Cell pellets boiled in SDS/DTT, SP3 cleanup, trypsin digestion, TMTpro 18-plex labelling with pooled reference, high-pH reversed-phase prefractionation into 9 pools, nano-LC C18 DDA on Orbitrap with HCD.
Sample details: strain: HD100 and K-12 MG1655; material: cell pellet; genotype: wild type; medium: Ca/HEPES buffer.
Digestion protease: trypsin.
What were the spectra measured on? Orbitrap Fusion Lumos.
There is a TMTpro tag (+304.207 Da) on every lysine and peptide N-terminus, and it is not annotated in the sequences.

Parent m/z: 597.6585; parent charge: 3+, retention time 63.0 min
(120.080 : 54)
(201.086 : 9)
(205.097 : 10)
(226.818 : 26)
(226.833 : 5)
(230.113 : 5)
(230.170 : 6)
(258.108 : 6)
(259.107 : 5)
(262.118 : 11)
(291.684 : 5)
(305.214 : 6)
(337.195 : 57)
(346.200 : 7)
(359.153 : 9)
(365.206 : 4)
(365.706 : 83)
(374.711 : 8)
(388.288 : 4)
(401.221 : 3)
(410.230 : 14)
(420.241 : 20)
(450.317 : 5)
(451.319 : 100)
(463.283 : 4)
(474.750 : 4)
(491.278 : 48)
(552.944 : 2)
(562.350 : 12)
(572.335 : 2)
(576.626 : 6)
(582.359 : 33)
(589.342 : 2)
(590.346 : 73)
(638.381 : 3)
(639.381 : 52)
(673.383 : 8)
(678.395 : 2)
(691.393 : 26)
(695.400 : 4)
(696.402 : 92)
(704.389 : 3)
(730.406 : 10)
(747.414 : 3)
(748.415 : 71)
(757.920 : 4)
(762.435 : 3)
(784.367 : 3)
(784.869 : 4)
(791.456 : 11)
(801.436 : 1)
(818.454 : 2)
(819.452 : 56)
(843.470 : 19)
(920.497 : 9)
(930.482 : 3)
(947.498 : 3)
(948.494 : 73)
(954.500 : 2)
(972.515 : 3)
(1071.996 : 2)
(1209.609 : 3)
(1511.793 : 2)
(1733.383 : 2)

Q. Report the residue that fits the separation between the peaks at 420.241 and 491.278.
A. Difference 71.037, in line with alanine (A) (residue mass 71.037).

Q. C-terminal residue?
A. The residue is lysine (K).

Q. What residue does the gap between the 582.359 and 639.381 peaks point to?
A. Spacing 57.022 -> glycine (G), residue mass 57.021.

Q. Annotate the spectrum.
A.
451.319 → y_1
582.359 → y_2
291.684 → y_2^2
639.381 → y_3
696.402 → y_4
843.470 → y_5
972.515 → y_6
420.241 → b_1
491.278 → b_2
590.346 → b_3
691.393 → b_4
748.415 → b_5
819.452 → b_6
948.494 → b_7
1209.609 → b_10
678.395 → y_4-H2O
954.500 → y_6-H2O
572.335 → b_3-H2O
673.383 → b_4-H2O
730.406 → b_5-H2O
801.436 → b_6-H2O
930.482 → b_7-H2O
463.283 → a_2
562.350 → a_3
791.456 → a_6
920.497 → a_7
201.086 → internal AE
205.097 → internal FG
230.113 → internal TGA
258.108 → internal GAE
262.118 → internal FGG
359.153 → internal TGAE
120.080 → imm(F)
305.214 → intact tag

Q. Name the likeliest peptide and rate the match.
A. DAVTGAEFGGMK 99%

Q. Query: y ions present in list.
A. y1, y2, y3, y4, y5 and y6.